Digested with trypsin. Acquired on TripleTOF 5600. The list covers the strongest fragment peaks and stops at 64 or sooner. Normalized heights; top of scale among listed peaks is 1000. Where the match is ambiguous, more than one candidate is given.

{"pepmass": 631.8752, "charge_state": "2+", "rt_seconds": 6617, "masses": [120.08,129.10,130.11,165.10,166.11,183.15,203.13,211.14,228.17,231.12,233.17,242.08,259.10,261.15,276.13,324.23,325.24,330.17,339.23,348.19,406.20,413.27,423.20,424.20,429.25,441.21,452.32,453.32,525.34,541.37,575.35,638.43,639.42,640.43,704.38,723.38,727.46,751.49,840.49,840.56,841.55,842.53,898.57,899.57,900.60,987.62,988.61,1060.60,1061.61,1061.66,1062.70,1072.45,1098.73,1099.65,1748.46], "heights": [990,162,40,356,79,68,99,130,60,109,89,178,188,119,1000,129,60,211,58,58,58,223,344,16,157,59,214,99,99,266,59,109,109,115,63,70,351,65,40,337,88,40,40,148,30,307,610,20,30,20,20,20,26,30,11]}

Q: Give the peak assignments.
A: y_2 +LA (203.13) | y_4 +PL (413.27) | y_5 +K (541.37) | y_6 +V (640.43) | y_7 +S (727.46) | y_8 +L (840.56) | y_9 +F (987.62) | b_2 +FQ (276.13) | b_3 +F (423.20) | b_9 (1060.60) | b_2-NH3 (259.10) | b_6-H2O (704.38) | VK internal (228.17) | FL internal (261.15) | PLL internal (324.23) | KPL internal (339.23) | imm. F (120.08)

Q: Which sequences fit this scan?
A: FQFLSVKPLLA
Match probability: 90%
Other contenders: none

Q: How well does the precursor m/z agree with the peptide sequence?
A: The mass error is -6.0 ppm, as the calculated m/z is 631.8790.

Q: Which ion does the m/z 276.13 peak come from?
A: m/z 276.13 is labelled b_2, which refers to the first 2 residues (FQ), charge 1+.

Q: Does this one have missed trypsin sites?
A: Zero missed sites.